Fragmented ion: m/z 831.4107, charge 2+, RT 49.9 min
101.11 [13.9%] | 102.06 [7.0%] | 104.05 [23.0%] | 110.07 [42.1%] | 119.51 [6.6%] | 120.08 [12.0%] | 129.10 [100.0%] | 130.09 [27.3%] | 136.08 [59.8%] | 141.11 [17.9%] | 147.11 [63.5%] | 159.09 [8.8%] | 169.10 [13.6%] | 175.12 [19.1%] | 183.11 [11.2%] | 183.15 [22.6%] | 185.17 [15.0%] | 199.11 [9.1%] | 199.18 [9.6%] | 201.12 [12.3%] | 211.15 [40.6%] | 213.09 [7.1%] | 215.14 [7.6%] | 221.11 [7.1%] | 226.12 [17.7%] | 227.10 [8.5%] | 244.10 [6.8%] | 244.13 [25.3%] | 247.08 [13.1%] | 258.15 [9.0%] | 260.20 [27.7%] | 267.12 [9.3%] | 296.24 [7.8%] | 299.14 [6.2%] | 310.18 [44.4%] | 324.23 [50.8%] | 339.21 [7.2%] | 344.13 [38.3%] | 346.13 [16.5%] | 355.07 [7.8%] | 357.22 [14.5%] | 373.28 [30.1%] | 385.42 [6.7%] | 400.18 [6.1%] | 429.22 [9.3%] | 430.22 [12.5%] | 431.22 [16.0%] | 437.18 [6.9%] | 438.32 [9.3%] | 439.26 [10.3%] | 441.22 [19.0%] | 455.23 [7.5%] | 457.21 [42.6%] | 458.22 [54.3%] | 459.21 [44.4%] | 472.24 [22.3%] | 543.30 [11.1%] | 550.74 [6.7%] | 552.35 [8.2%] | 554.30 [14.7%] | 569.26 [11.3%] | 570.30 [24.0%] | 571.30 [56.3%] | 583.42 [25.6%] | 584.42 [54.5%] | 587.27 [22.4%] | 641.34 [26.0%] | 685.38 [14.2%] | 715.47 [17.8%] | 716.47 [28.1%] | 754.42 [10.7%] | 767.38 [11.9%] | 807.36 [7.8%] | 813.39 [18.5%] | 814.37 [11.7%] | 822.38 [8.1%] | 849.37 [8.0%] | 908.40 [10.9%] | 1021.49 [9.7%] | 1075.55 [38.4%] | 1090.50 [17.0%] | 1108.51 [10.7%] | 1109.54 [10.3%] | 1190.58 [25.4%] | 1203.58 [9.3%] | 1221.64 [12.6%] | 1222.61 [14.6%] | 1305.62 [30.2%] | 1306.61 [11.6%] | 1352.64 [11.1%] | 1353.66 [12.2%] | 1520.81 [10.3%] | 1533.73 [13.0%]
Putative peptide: KDIDN[+0.9840]GYTLSLMYK
Confidence in the match: 0.99
Chemical formula: C74H116N16O25S | Precursor error: +3.0 ppm | Bond coverage: 12 of 13 | Organism: Saccharomyces cerevisiae | Residues whose order the peaks leave open: G6-Y7
What each peak is: y1-H2O = 129.10, y1 = 147.11, Imm-Y = 136.08, y2 = 310.18, y9 = 1075.55, y11 = 1305.62, y1-NH3 = 130.09, y5 = 641.34, y10 = 1190.58, b2 = 244.13, Imm-M = 104.05, b5 = 587.27, b4 = 472.24, y3 = 441.22, b2-H2O = 226.12, b10-H2O = 1090.50, y4 = 554.30, b3 = 357.22, a1 = 101.11, y13 = 1533.73, b12 M+1 = 1353.66, b5-H2O = 569.26, b12 = 1352.64, b8 = 908.40, y6 = 754.42, b10 = 1108.51, b9 = 1021.49, b11-H2O = 1203.58, b2-NH3 = 227.10, b7 = 807.36, b3-H2O = 339.21

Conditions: Origin (species): Saccharomyces cerevisiae. Percoll-gradient purified mitochondria from YPGlyA-grown cells, guanidine lysis, acetone precipitation, tryptic digestion; Evosep One with Orbitrap Exploris 480, DDA positive mode; searches include phosphoadenosine (HKSTY) and phosphorylation variable modifications. Sample details: material: mitochondria; genotype: fmp40 deletion; method: Orbitrap Exploris 480, DDA positive mode. The digesting enzyme was trypsin. Method used for fragmentation: HCD.